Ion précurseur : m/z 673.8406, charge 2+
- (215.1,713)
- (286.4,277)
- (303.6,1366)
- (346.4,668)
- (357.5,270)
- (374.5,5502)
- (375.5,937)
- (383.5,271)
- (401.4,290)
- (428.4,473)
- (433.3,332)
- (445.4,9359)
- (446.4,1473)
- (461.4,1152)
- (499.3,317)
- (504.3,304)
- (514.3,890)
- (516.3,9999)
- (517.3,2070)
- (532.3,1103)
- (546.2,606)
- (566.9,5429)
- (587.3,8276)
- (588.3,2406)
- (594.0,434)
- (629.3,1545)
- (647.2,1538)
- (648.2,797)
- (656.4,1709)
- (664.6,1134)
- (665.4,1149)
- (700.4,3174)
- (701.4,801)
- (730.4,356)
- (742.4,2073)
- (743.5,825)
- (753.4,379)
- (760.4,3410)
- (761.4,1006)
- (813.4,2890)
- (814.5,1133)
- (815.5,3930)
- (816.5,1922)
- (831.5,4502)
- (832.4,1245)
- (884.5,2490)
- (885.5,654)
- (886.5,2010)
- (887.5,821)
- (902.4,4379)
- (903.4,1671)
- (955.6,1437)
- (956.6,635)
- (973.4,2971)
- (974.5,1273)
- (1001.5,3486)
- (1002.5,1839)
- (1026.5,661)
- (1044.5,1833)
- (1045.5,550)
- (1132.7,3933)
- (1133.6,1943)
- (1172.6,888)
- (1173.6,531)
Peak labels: 445.4 (y4); 516.3 (y5 +A); 587.3 (y6 +A); 700.4 (y7 +L); 815.5 (y8 +D); 886.5 (y9 +A); 1001.5 (y10 +D); 1132.7 (y11 +M); 566.9 (y11^2); 215.1 (b2 +TL); 532.3 (b5 +MDA); 647.2 (b6 +D); 760.4 (b7 +L); 831.5 (b8 +A); 902.4 (b9 +A); 973.4 (b10 +A); 1044.5 (b11 +A); 1172.6 (b12 +Q); 499.3 (y5-NH3); 514.3 (b5-H2O); 629.3 (b6-H2O); 742.4 (b7-H2O); 813.4 (b8-H2O); 884.5 (b9-H2O); 955.6 (b10-H2O); 1026.5 (b11-H2O); 433.3 (a4); 504.3 (a5); 446.4 (y4 isotope); 517.3 (y5 isotope); 588.3 (y6 isotope); 648.2 (b6 isotope); 701.4 (y7 isotope); 743.5 (b7-H2O isotope); 761.4 (b7 isotope); 814.5 (b8-H2O isotope); 816.5 (y8 isotope); 832.4 (b8 isotope); 885.5 (b9-H2O isotope); 887.5 (y9 isotope); 903.4 (b9 isotope); 956.6 (b10-H2O isotope); 974.5 (b10 isotope); 1002.5 (y10 isotope); 1045.5 (b11 isotope); 1133.6 (y11 isotope); 1173.6 (b12 isotope)
Top candidate: TLMDADLAAAAQR, very strong
PTMs: none
Molecular formula: C55H95N17O20S
Theoretical neutral mass: 1345.6660 Da
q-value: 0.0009
Protein: ABC transporter (sll0759, Q55619)
Order not shown by the fragments: T1-L2

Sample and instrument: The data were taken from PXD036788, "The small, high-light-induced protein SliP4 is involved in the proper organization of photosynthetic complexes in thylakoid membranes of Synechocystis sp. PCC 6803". The analysed material came from Synechocystis sp. PCC 6803. The peptides come from proteins digested with trypsin. Mass spectrometer used: LTQ Orbitrap Velos. MS2 resolution: low (0.5 m/z tolerance).